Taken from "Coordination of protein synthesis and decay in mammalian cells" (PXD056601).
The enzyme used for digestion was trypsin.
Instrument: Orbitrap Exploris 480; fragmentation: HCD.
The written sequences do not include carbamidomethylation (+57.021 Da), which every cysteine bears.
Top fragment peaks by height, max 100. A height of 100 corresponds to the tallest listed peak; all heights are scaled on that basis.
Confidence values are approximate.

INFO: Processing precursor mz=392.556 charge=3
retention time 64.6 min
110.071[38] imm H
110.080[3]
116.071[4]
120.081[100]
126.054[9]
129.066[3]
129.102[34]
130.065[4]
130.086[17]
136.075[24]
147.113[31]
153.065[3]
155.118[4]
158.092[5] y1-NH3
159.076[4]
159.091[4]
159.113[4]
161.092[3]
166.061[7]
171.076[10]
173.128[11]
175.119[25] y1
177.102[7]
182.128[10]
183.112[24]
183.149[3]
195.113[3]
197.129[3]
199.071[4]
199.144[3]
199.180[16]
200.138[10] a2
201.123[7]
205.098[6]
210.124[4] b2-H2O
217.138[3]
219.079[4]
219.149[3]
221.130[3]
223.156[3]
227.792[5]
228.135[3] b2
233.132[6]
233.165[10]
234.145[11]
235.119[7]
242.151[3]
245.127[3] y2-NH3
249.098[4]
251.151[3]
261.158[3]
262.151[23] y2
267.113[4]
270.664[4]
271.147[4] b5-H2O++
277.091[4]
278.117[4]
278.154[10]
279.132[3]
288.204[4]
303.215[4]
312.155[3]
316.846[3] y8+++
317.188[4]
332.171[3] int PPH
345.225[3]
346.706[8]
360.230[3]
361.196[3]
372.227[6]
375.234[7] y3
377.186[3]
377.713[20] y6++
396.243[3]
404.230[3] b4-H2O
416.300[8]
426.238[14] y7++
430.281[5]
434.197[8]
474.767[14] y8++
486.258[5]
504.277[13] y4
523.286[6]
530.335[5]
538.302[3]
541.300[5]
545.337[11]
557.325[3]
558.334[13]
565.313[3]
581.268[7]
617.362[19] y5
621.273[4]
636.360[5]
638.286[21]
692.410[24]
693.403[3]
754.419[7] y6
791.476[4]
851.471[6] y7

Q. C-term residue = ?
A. Residue: arginine (R).

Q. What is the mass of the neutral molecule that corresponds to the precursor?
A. (m/z − 1.00728) × 3 = 1174.646 Da.

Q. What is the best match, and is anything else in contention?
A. QVPPHIELSR
Match probability: 99%
Other candidates: n/a